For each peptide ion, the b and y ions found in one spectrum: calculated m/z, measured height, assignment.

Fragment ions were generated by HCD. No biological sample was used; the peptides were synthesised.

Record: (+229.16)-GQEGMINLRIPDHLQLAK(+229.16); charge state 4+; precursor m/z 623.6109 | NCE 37
1) 287.192; 1.0% [b1]
2) 376.276; 23.0% [y1]
3) 415.250; 2.0% [b2]
4) 447.313; 45.0% [y2]
5) 469.803; 2.0% [y6^2+]
6) 544.293; 3.0% [b3]
7) 560.397; 39.0% [y3]
8) 564.301; 24.0% [b13^3+]
9) 575.843; 2.0% [y8^2+]
10) 601.314; 7.0% [b4]
11) 601.996; 5.0% [b14^3+]
12) 614.837; 9.0% [b9^2+]
13) 644.682; 11.0% [b15^3+]
14) 682.377; 2.0% [b16^3+]
15) 688.456; 26.0% [y4]
16) 732.355; 8.0% [b5]
17) 777.419; 100.0% [b12^2+]
18) 845.439; 3.0% [b6]
19) 845.948; 30.0% [b13^2+]
20) 880.541; 1.0% [y13^2+]
21) 902.490; 5.0% [b14^2+]
22) 959.482; 2.0% [b7]

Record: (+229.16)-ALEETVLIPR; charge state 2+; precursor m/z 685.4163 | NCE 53
1) 175.119; 84.0% [y1]
2) 272.172; 73.0% [y2]
3) 301.207; 100.0% [b1]
4) 385.256; 6.0% [y3]
5) 414.291; 43.0% [b2]
6) 498.340; 4.0% [y4]
7) 543.334; 52.0% [b3]
8) 597.408; 2.0% [y5]
9) 672.377; 64.0% [b4]
10) 698.456; 3.0% [y6]
11) 773.424; 37.0% [b5]
12) 827.499; 2.0% [y7]
13) 872.493; 5.0% [b6]

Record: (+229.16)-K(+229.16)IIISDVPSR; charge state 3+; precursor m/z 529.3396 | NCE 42
1) 175.119; 37.0% [y1]
2) 262.151; 3.0% [y2]
3) 294.218; 38.0% [b1^2+]
4) 350.760; 41.0% [b2^2+]
5) 359.204; 24.0% [y3]
6) 407.302; 40.0% [b3^2+]
7) 458.272; 100.0% [y4]
8) 463.844; 14.0% [b4^2+]
9) 507.360; 8.0% [b5^2+]
10) 564.873; 89.0% [b6^2+]
11) 573.299; 4.0% [y5]
12) 587.428; 9.0% [b1]
13) 614.407; 3.0% [b7^2+]
14) 660.331; 10.0% [y6]
15) 700.512; 3.0% [b2]
16) 773.415; 12.0% [y7]
17) 813.596; 2.0% [b3]
18) 886.499; 7.0% [y8]
19) 999.583; 6.0% [y9]
20) 1128.739; 4.0% [b6]

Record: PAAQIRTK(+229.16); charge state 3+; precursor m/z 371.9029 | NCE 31
1) 169.097; 5.0% [b2]
2) 240.134; 1.0% [b3]
3) 373.758; 3.0% [y4^2+]
4) 376.276; 5.0% [y1]
5) 437.787; 5.0% [y5^2+]
6) 473.306; 41.0% [y6^2+]
7) 477.323; 7.0% [y2]
8) 508.824; 100.0% [y7^2+]

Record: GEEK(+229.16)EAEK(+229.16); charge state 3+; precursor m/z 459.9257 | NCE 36
1) 187.071; 55.0% [b2]
2) 316.114; 4.0% [b3]
3) 337.190; 4.0% [b4^2+]
4) 376.276; 75.0% [y1]
5) 505.318; 100.0% [y2]
6) 531.832; 35.0% [y5^2+]
7) 576.355; 61.0% [y3]
8) 596.353; 29.0% [y6^2+]
9) 673.372; 14.0% [b4]
10) 705.398; 27.0% [y4]
11) 802.414; 5.0% [b5]
12) 873.452; 1.0% [b6]

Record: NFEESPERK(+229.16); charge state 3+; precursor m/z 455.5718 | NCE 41
1) 266.692; 33.0% [y2^2+]
2) 331.213; 10.0% [y3^2+]
3) 376.276; 48.0% [y1]
4) 379.740; 60.0% [y4^2+]
5) 423.256; 100.0% [y5^2+]
6) 487.777; 84.0% [y6^2+]
7) 552.298; 56.0% [y7^2+]
8) 625.833; 9.0% [y8^2+]

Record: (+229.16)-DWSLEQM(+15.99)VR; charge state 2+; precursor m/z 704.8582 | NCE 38
1) 175.119; 73.0% [y1]
2) 274.187; 25.0% [y2]
3) 345.197; 100.0% [b1]
4) 531.276; 24.0% [b2]
5) 549.281; 6.0% [y4]
6) 618.308; 60.0% [b3]
7) 731.393; 59.0% [b4]
8) 860.435; 71.0% [b5]
9) 878.440; 5.0% [y7]
10) 988.494; 26.0% [b6]
11) 1064.519; 3.0% [y8]

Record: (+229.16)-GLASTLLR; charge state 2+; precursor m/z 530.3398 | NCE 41
1) 175.119; 100.0% [y1]
2) 287.192; 15.0% [b1]
3) 288.203; 7.0% [y2]
4) 400.276; 17.0% [b2]
5) 401.287; 5.0% [y3]
6) 471.313; 27.0% [b3]
7) 502.335; 4.0% [y4]
8) 558.345; 33.0% [b4]
9) 589.367; 8.0% [y5]
10) 659.393; 69.0% [b5]
11) 660.404; 28.0% [y6]
12) 772.477; 32.0% [b6]
13) 773.488; 14.0% [y7]